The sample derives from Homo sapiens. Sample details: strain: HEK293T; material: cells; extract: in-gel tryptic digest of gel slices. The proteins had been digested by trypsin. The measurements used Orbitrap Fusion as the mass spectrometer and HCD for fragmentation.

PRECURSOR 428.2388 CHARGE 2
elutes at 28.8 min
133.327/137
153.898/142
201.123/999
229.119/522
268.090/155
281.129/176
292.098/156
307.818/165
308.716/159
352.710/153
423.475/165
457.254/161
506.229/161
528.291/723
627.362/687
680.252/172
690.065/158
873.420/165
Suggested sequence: DLVAQGPR [very likely]
Modifications: none
Calculated monoisotopic mass: 854.4610 Da
Mass error: +2.4 ppm
Matched intensity: 60%
Backbone bonds with an ion: 3 of 7
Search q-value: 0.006
Interpreted peaks: 457.254 is y4; 528.291 is y5; 627.362 is y6; 229.119 is b2; 201.123 is a2